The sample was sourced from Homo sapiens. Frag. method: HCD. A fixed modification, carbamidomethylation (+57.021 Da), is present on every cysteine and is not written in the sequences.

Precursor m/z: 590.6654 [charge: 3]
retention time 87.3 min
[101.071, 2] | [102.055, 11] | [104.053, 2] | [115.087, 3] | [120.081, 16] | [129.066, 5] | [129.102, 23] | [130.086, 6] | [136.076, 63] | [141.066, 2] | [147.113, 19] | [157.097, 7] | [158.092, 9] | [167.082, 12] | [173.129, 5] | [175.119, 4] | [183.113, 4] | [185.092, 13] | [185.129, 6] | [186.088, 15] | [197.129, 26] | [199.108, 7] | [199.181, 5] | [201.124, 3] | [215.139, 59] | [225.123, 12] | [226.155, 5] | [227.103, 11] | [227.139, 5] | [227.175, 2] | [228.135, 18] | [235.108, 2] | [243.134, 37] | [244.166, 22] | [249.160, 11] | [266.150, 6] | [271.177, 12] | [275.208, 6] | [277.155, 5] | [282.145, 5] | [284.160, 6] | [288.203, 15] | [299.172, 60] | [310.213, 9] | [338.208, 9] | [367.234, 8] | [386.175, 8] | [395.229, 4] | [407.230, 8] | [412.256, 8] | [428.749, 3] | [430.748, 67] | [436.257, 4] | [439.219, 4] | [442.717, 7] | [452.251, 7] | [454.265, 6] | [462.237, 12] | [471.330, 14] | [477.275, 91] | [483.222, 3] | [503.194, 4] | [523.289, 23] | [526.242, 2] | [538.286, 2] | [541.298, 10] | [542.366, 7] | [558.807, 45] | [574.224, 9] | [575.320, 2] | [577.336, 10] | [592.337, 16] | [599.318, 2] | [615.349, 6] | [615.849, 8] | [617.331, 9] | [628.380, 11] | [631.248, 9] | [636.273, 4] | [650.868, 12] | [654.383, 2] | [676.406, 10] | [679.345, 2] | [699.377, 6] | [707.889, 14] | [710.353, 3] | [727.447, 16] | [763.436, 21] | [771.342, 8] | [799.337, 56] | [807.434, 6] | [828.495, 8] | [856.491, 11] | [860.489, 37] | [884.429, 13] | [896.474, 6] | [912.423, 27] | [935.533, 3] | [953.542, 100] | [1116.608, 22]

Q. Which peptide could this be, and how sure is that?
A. {"ELINALYPEGQAPVKK": "almost certain"}

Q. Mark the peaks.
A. 953.542 y9, 477.275 y9²⁺, 136.076 Imm-Y, 299.172 internal-INA, 215.139 a2, 558.807 y10²⁺, 243.134 b2, 197.129 internal-PV, 129.102 y1-H2O, 523.289 b5-H2O, 1116.608 y10, 147.113 y1, 228.135 internal-IN, 727.447 y7, 186.088 internal-NA, 471.330 y4, 707.889 y13²⁺, 462.237 internal-NALY, 225.123 b2-H2O, 650.868 y12²⁺, 856.491 y8, 102.055 a1, 249.160 internal-LY-CO, 227.103 internal-PE, 541.298 b5, 158.092 internal-NA-CO, 338.208 b3-H2O, 412.256 internal-LINA, 615.849 y11²⁺+i, 542.366 y5, 199.108 internal-PE-CO, 452.251 b4-H2O, 615.349 y11²⁺, 275.208 y2, 699.377 y13-NH3²⁺, 130.086 y1-NH3, 185.129 internal-AL, 199.181 internal-LI-CO, 277.155 internal-LY, 483.222 internal-PEGQA, 935.533 y9-H2O, 428.749 y8²⁺, 101.071 Imm-Q, 227.175 internal-LI, 654.383 b6

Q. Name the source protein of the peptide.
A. Transgelin-2 (TAGLN2, P37802), residues 64 to 79.